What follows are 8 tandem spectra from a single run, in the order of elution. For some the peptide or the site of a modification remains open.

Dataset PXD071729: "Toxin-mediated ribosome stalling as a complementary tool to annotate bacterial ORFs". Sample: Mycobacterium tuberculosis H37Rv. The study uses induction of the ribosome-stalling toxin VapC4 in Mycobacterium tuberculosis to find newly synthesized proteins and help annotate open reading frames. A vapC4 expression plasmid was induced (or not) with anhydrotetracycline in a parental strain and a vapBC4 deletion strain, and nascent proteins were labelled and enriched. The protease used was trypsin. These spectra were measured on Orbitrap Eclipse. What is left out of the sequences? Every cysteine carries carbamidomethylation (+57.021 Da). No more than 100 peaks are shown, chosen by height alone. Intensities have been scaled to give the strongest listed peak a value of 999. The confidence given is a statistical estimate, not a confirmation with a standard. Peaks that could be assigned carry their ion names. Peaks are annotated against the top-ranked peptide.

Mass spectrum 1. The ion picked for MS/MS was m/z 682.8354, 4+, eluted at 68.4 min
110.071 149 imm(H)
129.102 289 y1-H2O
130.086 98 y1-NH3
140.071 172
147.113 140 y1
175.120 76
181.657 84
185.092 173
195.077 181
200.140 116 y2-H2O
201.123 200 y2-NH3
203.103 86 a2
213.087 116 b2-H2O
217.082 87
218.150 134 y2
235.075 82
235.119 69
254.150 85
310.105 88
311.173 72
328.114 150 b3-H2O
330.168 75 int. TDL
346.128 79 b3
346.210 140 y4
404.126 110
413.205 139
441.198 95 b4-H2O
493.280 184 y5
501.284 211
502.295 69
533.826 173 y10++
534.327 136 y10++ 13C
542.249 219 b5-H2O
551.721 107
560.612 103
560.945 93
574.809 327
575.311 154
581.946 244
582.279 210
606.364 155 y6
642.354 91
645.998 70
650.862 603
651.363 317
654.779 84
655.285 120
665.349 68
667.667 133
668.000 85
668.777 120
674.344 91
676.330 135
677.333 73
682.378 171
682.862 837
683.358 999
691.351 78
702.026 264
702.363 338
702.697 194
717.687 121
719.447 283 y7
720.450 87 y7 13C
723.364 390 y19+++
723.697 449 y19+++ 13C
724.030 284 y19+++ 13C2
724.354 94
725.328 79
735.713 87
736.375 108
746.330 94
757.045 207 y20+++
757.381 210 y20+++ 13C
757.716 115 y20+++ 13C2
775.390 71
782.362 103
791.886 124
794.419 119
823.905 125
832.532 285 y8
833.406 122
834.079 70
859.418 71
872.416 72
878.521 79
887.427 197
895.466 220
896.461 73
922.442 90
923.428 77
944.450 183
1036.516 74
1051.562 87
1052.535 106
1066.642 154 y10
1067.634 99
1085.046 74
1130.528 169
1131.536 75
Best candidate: ETDLTPAHCHM[Oxidation]HTNPHLLIFGAAK via the M+1 peak
Certainty: strong

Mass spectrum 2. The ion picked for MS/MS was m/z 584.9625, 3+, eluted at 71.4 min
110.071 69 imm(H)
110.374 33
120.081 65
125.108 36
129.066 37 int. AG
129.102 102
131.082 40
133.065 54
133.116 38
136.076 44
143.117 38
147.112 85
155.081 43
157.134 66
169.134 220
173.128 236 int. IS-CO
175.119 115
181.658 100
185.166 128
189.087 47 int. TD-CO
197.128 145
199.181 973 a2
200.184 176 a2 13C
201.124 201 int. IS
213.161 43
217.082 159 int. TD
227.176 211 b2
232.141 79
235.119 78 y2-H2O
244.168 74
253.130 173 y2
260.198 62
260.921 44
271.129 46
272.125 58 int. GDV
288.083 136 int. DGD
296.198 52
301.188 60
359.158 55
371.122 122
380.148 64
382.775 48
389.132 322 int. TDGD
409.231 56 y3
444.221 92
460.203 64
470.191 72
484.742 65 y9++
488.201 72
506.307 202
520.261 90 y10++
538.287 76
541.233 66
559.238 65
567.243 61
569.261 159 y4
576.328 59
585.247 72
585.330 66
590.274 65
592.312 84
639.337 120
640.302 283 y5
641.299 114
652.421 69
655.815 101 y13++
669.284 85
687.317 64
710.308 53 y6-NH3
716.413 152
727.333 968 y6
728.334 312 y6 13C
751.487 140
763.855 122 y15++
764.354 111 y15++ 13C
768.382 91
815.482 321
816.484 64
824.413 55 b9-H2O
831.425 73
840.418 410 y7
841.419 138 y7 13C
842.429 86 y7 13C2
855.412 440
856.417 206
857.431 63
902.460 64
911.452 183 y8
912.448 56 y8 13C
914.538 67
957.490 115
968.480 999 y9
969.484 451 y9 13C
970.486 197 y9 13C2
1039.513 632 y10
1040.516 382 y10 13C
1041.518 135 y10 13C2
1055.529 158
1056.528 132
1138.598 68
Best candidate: LITDGDVAGAISACRPH
Certainty: very strong

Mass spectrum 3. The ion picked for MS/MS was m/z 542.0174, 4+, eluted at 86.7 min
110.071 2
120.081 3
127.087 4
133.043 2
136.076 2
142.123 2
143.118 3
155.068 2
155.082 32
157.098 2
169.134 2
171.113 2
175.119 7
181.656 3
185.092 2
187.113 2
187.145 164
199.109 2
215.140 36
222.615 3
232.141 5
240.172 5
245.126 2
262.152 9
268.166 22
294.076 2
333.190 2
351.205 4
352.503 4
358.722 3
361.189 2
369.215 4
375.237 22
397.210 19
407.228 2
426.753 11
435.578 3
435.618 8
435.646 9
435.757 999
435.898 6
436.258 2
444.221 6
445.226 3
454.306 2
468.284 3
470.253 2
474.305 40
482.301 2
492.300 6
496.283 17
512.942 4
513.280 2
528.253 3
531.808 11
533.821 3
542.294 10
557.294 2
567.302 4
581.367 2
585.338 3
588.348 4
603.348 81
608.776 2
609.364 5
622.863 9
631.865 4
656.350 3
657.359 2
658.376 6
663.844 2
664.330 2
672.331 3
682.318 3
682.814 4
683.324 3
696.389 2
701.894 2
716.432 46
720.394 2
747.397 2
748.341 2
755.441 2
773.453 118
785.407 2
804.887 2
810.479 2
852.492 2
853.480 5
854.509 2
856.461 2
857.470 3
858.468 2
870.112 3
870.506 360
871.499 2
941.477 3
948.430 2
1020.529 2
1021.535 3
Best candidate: no reliable match

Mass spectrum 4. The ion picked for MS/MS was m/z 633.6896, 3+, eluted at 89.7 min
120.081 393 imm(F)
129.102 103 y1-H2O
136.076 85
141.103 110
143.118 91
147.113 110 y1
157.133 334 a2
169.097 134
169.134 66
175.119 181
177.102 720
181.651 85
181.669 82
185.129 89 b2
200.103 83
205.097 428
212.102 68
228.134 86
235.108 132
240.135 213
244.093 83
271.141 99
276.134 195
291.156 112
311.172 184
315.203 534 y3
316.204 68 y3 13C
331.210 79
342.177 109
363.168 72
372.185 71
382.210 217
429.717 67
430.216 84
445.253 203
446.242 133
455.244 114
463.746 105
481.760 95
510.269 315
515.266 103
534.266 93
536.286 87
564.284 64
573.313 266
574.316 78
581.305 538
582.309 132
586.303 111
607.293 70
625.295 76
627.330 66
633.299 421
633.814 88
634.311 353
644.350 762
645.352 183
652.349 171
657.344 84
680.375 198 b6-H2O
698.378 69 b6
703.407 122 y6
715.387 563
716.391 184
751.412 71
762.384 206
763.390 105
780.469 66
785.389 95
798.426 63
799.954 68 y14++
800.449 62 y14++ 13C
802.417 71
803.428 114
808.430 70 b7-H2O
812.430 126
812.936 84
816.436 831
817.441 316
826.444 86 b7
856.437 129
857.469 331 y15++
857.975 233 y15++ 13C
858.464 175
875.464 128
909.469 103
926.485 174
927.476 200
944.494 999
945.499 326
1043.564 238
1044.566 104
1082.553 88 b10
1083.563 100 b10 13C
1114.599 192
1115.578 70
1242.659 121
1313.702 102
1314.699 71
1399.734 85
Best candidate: ALDERIQQGALQFIPAK via the M+1 peak
Certainty: very strong

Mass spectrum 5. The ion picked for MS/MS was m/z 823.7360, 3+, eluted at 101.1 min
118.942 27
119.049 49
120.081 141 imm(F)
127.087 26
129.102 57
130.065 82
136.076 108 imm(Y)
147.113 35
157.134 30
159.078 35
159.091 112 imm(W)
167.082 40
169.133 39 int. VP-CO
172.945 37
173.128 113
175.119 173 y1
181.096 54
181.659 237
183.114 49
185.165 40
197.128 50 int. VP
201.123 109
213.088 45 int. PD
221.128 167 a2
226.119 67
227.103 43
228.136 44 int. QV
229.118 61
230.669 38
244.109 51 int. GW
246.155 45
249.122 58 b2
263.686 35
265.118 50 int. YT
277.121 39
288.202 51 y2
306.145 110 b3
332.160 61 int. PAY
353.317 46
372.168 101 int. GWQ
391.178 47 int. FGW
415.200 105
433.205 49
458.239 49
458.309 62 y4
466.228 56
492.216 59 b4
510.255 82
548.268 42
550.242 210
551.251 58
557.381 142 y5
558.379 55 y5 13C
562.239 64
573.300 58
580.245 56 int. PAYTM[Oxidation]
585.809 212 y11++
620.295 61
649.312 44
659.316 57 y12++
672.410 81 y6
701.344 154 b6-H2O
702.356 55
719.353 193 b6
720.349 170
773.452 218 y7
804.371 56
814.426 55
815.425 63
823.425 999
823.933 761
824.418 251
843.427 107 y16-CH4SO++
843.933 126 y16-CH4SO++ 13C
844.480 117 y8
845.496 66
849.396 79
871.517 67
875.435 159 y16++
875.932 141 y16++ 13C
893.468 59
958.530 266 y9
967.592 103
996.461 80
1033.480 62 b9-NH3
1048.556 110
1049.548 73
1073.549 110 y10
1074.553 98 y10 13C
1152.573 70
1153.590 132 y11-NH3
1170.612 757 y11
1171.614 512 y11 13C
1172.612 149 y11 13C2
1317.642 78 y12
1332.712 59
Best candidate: TFGWQVPAYTM[Oxidation]PDNATDVAVLR via the M+1 peak
Certainty: very strong

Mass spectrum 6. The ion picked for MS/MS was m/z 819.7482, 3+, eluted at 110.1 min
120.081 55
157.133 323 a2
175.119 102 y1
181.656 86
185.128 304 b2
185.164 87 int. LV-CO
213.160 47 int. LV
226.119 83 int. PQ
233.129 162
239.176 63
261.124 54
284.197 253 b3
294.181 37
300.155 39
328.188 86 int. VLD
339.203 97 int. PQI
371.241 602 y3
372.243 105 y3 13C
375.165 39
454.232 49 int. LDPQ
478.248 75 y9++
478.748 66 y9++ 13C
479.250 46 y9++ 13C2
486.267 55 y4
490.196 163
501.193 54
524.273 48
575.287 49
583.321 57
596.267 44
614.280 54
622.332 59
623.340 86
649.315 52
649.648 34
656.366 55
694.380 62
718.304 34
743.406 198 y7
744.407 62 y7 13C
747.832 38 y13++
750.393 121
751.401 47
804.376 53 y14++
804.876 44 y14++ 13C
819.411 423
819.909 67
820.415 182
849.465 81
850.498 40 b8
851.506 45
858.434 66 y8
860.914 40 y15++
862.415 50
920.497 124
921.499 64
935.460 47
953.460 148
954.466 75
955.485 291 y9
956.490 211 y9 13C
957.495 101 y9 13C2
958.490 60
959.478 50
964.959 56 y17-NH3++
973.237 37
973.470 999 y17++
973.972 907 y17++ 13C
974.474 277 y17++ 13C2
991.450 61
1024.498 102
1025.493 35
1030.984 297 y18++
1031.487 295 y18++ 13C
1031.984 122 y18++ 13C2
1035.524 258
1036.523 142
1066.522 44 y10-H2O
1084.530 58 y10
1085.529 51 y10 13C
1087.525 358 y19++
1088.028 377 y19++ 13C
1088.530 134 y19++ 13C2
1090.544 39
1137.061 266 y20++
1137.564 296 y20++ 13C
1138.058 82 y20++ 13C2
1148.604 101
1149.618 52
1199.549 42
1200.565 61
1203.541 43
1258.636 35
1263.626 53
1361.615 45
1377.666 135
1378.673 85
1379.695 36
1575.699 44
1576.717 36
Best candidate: ALVLDPQIILCDEPDSGLDPVR, carrying a sodium ion in place of a proton (+21.982 Da) at an undetermined site
Certainty: strong

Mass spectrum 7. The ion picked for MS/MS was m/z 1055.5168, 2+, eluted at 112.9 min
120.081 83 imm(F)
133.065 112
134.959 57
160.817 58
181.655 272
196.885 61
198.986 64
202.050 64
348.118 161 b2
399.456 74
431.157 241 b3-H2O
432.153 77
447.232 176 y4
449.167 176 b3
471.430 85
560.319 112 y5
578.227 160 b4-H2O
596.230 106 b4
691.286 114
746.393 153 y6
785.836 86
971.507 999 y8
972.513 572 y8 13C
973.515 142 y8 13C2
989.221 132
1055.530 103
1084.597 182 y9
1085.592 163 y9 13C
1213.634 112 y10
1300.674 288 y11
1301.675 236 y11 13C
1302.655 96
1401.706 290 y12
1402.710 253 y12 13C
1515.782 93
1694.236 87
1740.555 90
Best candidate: W[Dioxidation]ETFLTSELPQWLSANR
Certainty: strong

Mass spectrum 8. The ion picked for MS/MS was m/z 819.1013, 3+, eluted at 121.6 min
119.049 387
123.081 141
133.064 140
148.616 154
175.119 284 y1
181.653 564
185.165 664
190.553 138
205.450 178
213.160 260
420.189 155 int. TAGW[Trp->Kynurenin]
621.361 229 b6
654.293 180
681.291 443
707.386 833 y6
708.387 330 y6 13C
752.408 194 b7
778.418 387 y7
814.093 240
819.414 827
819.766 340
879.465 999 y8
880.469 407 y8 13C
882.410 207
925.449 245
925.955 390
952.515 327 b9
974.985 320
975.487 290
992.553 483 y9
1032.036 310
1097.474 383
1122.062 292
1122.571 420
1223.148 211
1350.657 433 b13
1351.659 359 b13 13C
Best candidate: LPEPLAMLSPDEGLLTAGW[Trp->Kynurenin]ATLR
Certainty: very weak